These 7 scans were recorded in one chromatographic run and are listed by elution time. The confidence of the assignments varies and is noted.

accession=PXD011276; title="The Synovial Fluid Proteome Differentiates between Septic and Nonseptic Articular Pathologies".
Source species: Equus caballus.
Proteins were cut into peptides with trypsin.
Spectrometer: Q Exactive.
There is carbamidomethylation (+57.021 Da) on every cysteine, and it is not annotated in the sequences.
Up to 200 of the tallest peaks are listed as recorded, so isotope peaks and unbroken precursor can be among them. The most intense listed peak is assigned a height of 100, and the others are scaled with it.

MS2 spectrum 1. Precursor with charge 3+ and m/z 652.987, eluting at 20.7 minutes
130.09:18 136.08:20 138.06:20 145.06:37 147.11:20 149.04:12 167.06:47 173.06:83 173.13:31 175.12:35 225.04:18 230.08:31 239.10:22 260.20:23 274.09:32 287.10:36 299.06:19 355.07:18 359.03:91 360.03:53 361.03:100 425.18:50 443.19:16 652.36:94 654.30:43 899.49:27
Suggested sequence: DGGGASLAEYHSKASEHLK, probability 0.90
Share of listed intensity explained: 35%
Bonds covered: 6 of 18
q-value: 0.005
Taxon: Equus caballus
What each peak is:
173.06,b2
425.18,internal ASEH
145.06,a2
287.10,b4
230.08,b3
899.49,y8
260.20,y2
136.08,Y immonium
147.11,y1
130.09,y1-NH3

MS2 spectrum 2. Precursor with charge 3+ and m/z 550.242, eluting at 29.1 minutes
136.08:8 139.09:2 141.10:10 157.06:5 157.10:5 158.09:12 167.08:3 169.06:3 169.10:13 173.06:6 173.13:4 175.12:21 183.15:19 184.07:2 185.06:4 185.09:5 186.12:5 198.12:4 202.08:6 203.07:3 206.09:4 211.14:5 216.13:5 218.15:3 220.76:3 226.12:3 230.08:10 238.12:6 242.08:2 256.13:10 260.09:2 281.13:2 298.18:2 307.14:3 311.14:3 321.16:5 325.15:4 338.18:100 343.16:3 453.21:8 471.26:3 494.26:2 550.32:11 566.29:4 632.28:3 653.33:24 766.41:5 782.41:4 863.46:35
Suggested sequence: ISHAGEYTCEYYR, probability 0.60
What each peak is:
338.18,b3
175.12,y1
158.09,y1-NH3
136.08,Y immonium
321.16,y2-NH3
173.13,a2
307.14,y4-NH3++

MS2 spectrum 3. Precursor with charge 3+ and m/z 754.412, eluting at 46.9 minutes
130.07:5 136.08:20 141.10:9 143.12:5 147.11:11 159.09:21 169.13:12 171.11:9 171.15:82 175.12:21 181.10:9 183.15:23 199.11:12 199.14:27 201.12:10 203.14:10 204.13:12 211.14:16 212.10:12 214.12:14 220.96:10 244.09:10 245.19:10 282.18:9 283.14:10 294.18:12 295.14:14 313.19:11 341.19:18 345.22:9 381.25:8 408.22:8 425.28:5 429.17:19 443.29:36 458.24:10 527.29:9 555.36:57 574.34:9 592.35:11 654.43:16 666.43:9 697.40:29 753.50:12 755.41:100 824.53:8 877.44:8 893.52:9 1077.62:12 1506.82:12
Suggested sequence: VVGGENAKPGQFPWQVLLHGK, probability 0.90
Share of listed intensity explained: 31%
Bonds covered: 8 of 20
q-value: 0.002
Taxon: Equus caballus
What each peak is:
171.15,a2
199.14,b2
159.09,W immonium
341.19,y3
214.12,internal VGG
1077.62,y9
204.13,y2
1506.82,y13
313.19,b4
147.11,y1
244.09,internal GGE
283.14,internal PGQ
666.43,y6
527.29,internal WQVL

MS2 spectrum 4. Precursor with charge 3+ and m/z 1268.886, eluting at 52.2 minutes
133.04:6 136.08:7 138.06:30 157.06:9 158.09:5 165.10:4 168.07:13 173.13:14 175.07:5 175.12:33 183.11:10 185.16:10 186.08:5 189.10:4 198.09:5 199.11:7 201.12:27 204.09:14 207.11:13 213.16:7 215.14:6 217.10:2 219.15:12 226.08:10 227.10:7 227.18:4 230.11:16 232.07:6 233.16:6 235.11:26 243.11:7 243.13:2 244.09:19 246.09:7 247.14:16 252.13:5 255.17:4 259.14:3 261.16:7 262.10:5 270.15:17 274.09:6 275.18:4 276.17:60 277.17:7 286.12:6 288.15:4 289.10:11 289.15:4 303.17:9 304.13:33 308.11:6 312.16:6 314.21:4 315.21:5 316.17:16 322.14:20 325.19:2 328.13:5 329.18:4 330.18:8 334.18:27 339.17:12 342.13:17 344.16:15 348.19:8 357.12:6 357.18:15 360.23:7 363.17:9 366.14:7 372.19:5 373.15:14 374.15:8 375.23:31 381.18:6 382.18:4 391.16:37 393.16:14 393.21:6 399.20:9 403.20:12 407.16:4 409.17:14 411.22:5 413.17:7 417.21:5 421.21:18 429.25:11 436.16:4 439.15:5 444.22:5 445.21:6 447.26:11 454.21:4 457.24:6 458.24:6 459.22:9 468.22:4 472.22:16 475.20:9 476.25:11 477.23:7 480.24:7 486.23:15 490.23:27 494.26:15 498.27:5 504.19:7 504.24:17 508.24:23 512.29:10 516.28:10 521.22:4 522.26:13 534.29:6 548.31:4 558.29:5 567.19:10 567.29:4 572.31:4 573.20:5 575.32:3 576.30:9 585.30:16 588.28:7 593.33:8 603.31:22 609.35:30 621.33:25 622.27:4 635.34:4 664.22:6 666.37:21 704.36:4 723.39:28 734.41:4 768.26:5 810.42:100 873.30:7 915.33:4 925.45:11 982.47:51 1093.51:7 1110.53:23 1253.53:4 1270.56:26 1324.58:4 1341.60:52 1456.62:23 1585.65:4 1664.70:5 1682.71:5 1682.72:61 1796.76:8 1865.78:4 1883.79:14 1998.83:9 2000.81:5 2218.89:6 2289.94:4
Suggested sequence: LSSSFVITQNMFCAGYDSNPEDACQGDSGGPHVTR, probability 0.99
Share of listed intensity explained: 68%
Bonds covered: 25 of 34
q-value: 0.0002
Taxon: Equus caballus
What each peak is:
810.42,y8
1682.72,y16
276.17,y2
1341.60,y13
982.47,y10
175.12,y1
304.13,internal SSF-H2O
375.23,y3
609.35,y5
723.39,y7
201.12,b2
334.18,internal SFV
1270.56,y12
235.11,internal SF
621.33,b6
1456.62,y14
1110.53,y11
603.31,b6-H2O
666.37,y6
322.14,internal SSF
244.09,internal SSS-H2O
421.21,internal SSFV
270.15,b3-H2O
342.13,internal PED
504.24,b5-H2O
230.11,internal TQ
316.17,internal SFV-H2O
247.14,internal FV
357.18,b4-H2O
344.16,internal TQN
494.26,a5
1883.79,y18
393.16,internal NMF
409.17,internal SSSF
173.13,a2
207.11,internal SF-CO
522.26,b5
219.15,internal FV-CO
925.45,y9
289.10,internal CQ
447.26,internal SFVI
512.29,y4
185.16,internal VI-CO
183.11,b2-H2O
157.06,internal SS-H2O
1998.83,y19
475.20,internal TQNM
593.33,a6
1796.76,y17
227.10,internal PE
1093.51,y11-NH3
413.17,internal PEDA
246.09,internal NM
213.16,internal VI
243.11,internal QN
360.23,internal FVI
199.11,internal PE-CO
136.08,Y immonium
277.17,y2 iso1
215.14,internal IT
133.04,C(cam) immonium
232.07,internal CA
308.11,internal FC
457.24,internal ITQN
2218.89,y21
262.10,internal SSS
175.07,internal SS
1664.70,y16-H2O
573.20,internal PEDAC
439.15,internal MFC
158.09,y1-NH3
314.21,internal VIT
1324.58,y13-NH3
1253.53,y12-NH3
2289.94,y22
288.15,b3
407.16,internal AGYD
734.41,b7
436.16,internal FCAG
521.22,internal QNMF
1865.78,y18-H2O
259.14,y2-NH3
217.10,internal SF-H2O

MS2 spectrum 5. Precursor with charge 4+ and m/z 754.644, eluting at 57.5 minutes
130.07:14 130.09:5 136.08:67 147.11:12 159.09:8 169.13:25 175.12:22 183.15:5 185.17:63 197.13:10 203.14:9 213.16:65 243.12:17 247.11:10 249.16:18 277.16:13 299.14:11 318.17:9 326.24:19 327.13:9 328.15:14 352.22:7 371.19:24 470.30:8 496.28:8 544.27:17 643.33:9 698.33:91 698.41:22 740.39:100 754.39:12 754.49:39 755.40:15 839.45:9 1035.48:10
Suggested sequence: VILYYTEPGSQVSHEAAAFLVPVMTHR, probability 0.90
Share of listed intensity explained: 59%
Bonds covered: 7 of 26
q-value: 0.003
Taxon: Equus caballus
What each peak is:
740.39,y6
136.08,Y immonium
213.16,b2
185.17,a2
169.13,internal VP-CO
175.12,y1
326.24,b3
249.16,internal LY-CO
544.27,y4
328.15,internal TEP
277.16,internal LY
299.14,internal YY-CO
197.13,internal VP
327.13,internal YY
839.45,y7
643.33,y5

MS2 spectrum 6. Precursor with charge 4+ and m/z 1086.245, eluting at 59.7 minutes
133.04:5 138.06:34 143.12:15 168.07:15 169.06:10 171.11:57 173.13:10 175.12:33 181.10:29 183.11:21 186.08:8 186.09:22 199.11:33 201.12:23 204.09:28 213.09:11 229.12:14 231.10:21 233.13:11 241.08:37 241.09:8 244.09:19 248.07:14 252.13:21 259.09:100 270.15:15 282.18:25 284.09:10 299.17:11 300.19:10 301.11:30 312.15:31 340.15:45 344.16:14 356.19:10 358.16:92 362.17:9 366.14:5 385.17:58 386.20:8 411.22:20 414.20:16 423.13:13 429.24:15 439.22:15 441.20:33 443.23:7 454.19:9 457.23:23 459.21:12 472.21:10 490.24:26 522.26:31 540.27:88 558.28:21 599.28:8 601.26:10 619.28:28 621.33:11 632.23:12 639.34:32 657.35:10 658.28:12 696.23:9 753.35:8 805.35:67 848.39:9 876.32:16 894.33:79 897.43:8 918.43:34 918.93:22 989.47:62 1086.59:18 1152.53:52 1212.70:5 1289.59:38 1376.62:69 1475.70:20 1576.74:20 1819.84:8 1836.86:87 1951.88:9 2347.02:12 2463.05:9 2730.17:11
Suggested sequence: EEVVTVGNSVDQGLGQPTADSCFDPYTVSHYAIGEEWER, probability 0.99
Share of listed intensity explained: 76%
Bonds covered: 19 of 38
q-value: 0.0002
Taxon: Equus caballus
What each peak is:
259.09,b2
358.16,b3
540.27,b5-H2O
1836.86,y15
1376.62,y11
805.35,y6
989.47,y8
385.17,internal PTAD
171.11,internal GL
1152.53,y9
340.15,b3-H2O
1289.59,y10
241.08,b2-H2O
918.43,y7
175.12,y1
199.11,internal PT
639.34,b6-H2O
301.11,internal DQG
181.10,internal PT-H2O
619.28,y4
490.24,y3
282.18,internal VVT-H2O
201.12,internal VT
457.23,b4
186.09,internal QG
252.13,internal PTA-H2O
558.28,b5
183.11,internal VT-H2O
231.10,a2
1475.70,y12
1576.74,y13
244.09,internal DQ
414.20,internal DQGL
143.12,internal GL-CO
439.22,b4-H2O
270.15,internal PTA
429.24,a4
229.12,internal EV
248.07,internal SC
344.16,internal PYT-H2O
423.13,internal CFD
632.23,internal PTADSC
299.17,internal QGL
213.09,internal DP
2730.17,y23
472.21,internal PTADS
300.19,internal VVT
173.13,internal VT-CO
356.19,internal QGLG
657.35,b6
362.17,internal PYT
1951.88,y16
1819.84,y15-NH3
897.43,b9-H2O
133.04,C(cam) immonium

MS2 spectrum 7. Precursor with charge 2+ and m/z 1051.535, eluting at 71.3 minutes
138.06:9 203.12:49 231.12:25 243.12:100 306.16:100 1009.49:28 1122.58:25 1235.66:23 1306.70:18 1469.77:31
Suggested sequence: MVETTAYALLTSLSLSDMR, probability 0.90
Share of listed intensity explained: 73%
Bonds covered: 7 of 18
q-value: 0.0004
Taxon: Equus caballus
What each peak is:
306.16,y2
203.12,a2
1469.77,y13
1009.49,y9
231.12,b2
1122.58,y10
1235.66,y11
1306.70,y12